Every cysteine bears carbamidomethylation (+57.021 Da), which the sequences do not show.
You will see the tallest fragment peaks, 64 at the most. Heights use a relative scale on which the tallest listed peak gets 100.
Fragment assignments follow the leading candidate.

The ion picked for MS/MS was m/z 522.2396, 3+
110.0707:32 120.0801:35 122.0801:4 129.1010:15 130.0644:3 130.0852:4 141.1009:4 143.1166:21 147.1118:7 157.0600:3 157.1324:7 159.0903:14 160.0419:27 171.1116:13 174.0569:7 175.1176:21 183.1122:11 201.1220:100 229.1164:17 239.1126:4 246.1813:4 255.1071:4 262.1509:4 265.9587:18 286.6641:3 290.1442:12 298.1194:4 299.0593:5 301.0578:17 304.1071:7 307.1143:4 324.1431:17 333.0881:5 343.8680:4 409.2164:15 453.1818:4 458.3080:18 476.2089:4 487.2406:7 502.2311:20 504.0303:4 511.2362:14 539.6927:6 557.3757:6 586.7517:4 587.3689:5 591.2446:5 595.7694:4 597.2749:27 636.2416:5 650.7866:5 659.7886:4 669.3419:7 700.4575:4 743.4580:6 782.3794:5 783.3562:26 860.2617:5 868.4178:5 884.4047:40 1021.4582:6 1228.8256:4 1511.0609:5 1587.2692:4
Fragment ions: a2 at 201.12; y7 at 884.40; F immonium at 120.08; H immonium at 110.07; y5 at 597.27; y6 at 783.36; y1 at 175.12; y8-H2O(2+) at 502.23; b2 at 229.12; internal WH at 324.14; y3 at 409.22; W immonium at 159.09; y8(2+) at 511.24; y8 at 1021.46; y10-H2O(2+) at 659.79; internal HT at 239.11; internal EWH at 453.18; y2 at 262.15
Assignment: DLEWHTWGMFSR [99%]
Modified residues: none | Error: +2.6 ppm | Share of listed intensity explained: 55% | Cleavages seen: 8 of 11 | Measured neutral mass: 1563.697 Da

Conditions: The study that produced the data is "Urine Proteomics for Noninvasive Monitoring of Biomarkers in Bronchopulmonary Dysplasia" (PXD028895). Taxonomy: Homo sapiens. Sample conditions: material: urine; time: within 72 hours of birth; extract: MStern Blotting tryptic digest. The digesting enzyme was trypsin. The fragmentation method was HCD, and the measurements were made on Q Exactive.